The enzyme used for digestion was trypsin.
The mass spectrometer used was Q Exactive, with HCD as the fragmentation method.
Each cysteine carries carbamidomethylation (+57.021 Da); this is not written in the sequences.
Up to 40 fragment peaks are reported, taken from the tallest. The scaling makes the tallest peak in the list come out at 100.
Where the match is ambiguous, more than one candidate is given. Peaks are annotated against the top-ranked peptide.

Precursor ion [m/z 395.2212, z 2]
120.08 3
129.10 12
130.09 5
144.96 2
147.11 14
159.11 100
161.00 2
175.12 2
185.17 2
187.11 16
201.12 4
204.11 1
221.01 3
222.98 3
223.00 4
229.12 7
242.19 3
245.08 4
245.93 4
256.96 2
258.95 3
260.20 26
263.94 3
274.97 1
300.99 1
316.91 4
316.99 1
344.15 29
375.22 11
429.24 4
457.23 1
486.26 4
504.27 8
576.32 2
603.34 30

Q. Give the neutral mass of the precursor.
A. It is 788.428 Da, since (m/z − 1.00728) × 2 gives that value.

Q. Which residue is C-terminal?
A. K = lysine.

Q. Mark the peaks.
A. {"147.11": "y1+ +K", "260.20": "y2+ +L", "375.22": "y3+ +D", "504.27": "y4+ +E", "603.34": "y5+ +V", "187.11": "b2+ +SV", "129.10": "y1-H2O+", "130.09": "y1-NH3+", "242.19": "y2-H2O+", "486.26": "y4-H2O+", "159.11": "a2+", "201.12": "int(VE-CO)", "229.12": "int(VE)", "245.08": "int(ED)", "344.15": "int(VED)"}

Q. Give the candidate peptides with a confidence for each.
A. SVVEDLK - 0.99

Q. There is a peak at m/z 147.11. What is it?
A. For m/z 147.11, the assignment is y1+: the last residue (K), charge 1+.

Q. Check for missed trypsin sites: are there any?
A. None.

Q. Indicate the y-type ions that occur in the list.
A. y1, y2, y3, y4 and y5.

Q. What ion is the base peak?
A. m/z 159.11 represents a2+, namely the first 2 residues (SV), charge 1+, minus CO.